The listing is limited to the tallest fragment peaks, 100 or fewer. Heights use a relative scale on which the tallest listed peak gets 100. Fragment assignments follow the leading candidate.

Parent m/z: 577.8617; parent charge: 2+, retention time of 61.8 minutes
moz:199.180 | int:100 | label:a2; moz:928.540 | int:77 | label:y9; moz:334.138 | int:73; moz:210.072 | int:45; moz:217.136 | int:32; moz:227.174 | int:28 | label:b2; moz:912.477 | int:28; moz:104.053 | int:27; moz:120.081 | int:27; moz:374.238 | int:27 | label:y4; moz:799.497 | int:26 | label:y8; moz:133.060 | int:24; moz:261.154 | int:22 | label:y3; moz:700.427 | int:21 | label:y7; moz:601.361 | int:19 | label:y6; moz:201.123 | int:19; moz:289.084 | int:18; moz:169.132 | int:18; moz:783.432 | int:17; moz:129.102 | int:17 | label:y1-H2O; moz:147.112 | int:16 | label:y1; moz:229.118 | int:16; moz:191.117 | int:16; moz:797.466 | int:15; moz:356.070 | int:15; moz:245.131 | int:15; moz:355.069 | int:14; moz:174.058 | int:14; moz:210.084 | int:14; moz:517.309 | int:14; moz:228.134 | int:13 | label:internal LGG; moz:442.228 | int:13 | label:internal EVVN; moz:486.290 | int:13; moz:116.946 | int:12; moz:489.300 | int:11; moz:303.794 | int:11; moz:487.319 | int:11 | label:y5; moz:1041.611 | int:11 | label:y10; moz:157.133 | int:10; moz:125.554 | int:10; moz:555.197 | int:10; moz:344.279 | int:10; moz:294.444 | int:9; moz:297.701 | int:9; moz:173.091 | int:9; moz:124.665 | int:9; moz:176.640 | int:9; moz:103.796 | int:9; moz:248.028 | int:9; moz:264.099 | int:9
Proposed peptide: IIEVVNLLGGK
Est. probability: 99%
Alternative assignments: none close
Calculated mass: 1153.7071 Da | Mass error: +1.5 ppm | Share of listed intensity explained: 39% | Backbone bonds with an ion: 9 of 10 | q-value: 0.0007 | Protein: Endothelin-converting enzyme 2-like (LOC116293611, A0A6P8HWH2) | Observed mass: 1153.709 Da | Specificity: one end was not made by the enzyme

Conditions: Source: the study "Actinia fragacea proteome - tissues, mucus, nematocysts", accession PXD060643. The sample is from Actinia fragacea. Conditions of this sample: extract: SDT buffer protein extract, trypsin digest. Protease for the digest: trypsin. MS used: Q Exactive HF.